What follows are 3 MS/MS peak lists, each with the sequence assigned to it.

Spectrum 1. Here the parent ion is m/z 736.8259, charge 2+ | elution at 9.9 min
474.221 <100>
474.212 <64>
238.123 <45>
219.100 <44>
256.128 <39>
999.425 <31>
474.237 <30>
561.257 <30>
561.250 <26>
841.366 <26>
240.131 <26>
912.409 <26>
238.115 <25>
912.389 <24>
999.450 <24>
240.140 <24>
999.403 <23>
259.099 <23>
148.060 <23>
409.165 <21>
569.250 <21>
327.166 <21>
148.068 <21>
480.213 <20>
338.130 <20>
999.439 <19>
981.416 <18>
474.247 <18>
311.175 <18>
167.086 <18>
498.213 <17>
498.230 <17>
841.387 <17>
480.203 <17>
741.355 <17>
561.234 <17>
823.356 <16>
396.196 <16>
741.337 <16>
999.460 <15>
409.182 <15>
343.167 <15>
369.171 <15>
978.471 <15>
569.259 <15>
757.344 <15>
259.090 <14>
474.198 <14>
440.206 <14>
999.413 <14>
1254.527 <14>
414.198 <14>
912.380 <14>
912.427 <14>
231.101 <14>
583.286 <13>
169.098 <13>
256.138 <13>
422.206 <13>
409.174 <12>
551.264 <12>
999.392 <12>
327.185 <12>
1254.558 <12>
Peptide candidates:
#1 EEPAAAGSGAASPSAAE	99%
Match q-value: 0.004; Order not fixed by the main ion series: P3-A5, G7-A10, P13-A15
Peak identities: 148.060 = y1, 219.100 = y2, 231.101 = a2, 238.115 = int. ASP-H2O, 240.131 = int. PAA, 256.128 = int. ASP, 259.090 = b2, 311.175 = int. PAAA, 327.166 = int. AASP, 338.130 = b3-H2O, 369.171 = int. EPAA, 409.174 = b4-H2O, 474.221 = y5, 480.213 = b5-H2O, 498.213 = b5, 561.250 = y6, 569.259 = b6, 823.356 = b10-H2O, 841.366 = b10, 912.409 = b11, 981.416 = b12-H2O, 999.439 = b12, 1254.558 = b15

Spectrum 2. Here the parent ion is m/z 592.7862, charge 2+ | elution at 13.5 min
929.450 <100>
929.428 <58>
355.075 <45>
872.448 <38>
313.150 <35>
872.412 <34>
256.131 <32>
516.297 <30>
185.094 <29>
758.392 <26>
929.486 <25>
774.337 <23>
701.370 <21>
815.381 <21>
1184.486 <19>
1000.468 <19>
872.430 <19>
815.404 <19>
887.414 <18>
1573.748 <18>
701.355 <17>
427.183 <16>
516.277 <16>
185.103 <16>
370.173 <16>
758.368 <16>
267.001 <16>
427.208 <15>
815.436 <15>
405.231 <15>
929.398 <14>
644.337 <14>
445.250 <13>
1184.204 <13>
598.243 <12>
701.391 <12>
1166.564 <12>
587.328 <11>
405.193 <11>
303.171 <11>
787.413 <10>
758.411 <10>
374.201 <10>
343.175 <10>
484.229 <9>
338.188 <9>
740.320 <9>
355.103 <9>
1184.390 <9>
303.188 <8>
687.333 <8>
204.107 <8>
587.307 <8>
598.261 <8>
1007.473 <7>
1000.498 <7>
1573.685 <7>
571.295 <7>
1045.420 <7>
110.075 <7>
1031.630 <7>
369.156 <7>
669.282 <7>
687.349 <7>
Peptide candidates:
#1 (+42.01)-AAAGGGGGGAAAAGRA	99%
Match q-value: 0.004; Order not fixed by the main ion series: A1-A2, G14-A16
Peak identities: 185.094 = b2, 256.131 = b3, 303.171 = y3, 313.150 = b4, 370.173 = b5, 374.201 = y4, 427.183 = b6, 445.250 = y5, 484.229 = b7, 516.297 = y6, 587.328 = y7, 598.261 = b9, 644.337 = y8, 669.282 = b10, 701.370 = y9, 740.320 = b11, 758.392 = y10, 815.404 = y11, 872.430 = y12, 929.450 = y13, 1000.498 = y14

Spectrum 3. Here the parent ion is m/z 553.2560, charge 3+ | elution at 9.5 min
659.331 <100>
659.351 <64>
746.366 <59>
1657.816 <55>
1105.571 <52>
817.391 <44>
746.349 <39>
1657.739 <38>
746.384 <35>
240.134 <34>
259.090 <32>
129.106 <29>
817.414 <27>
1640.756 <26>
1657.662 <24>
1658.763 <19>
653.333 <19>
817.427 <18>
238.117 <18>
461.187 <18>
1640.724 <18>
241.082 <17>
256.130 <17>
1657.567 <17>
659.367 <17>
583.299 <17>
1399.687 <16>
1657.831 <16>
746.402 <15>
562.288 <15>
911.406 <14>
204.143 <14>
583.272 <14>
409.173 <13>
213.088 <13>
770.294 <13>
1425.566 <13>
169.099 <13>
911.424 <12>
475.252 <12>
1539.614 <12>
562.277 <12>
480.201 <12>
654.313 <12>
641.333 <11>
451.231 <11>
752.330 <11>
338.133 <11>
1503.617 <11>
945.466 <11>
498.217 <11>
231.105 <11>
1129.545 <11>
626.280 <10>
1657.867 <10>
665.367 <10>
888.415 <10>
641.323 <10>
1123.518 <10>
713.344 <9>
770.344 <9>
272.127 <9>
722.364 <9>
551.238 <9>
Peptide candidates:
#1 EEPAAAGSGAASPSAAEKG	99%
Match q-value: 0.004; Order not fixed by the main ion series: P3-A5, A6-G7, A15-G19
Peak identities: 231.105 = a2, 238.117 = int. ASP-H2O, 240.134 = int. PAA, 241.082 = b2-H2O, 256.130 = int. ASP, 259.090 = b2, 272.127 = int. SPS, 338.133 = b3-H2O, 409.173 = b4-H2O, 475.252 = y5, 480.201 = b5-H2O, 498.217 = b5, 551.238 = b6-H2O, 562.288 = y6, 626.280 = b7, 641.323 = y7-H2O, 659.331 = y7, 746.366 = y8, 752.330 = b9-H2O, 770.344 = b9, 817.414 = y9, 888.415 = y10, 945.466 = y11, 1399.687 = y17

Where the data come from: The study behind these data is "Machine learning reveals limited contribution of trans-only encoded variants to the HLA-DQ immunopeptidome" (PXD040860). Sample source (organism): Homo sapiens. Experimental condition: run type: fraction series; strain: IHW09090; material: HLA-homozygous B lymphoblastoid cells; medium: RPMI with 15% fetal bovine serum and sodium pyruvate; extract: HLA-DQ-bound peptides (SPVL3 antibody affinity eluate); fraction: RP-HPLC fraction 14. Digestion protocol: none (no protease). Spectrometer: TripleTOF 5600.